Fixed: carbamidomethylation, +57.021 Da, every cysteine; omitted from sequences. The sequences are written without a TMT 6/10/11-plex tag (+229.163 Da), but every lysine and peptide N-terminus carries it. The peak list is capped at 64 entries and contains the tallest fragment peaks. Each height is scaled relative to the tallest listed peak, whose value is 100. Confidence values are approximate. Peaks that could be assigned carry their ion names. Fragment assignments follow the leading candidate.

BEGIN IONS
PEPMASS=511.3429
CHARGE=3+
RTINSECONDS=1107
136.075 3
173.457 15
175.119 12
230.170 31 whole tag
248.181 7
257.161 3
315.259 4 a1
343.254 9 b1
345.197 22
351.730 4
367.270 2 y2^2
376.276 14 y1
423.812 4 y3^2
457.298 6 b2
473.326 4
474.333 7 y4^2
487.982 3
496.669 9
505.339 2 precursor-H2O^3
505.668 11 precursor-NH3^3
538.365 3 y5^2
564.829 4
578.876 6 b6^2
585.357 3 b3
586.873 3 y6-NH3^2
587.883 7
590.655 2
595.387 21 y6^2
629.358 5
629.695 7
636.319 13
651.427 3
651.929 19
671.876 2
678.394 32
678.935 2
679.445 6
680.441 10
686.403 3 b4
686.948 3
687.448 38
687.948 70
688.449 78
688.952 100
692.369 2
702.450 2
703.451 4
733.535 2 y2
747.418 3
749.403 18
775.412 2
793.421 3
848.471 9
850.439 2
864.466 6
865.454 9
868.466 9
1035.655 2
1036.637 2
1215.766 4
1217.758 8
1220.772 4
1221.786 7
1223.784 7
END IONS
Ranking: {"LNQTLKK": 0.90}
Mods: only the fixed ones | Calculated monoisotopic mass: 1531.0066 Da | Mass error: +0.2 ppm | Explained intensity: 18% | Protein's organism: Homo sapiens | Measured neutral mass: 1531.007 Da | Residues whose order the peaks leave open: none

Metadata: Species of origin: Homo sapiens. Cleavage enzyme: trypsin. Instrument: Orbitrap Fusion (fragmentation by HCD).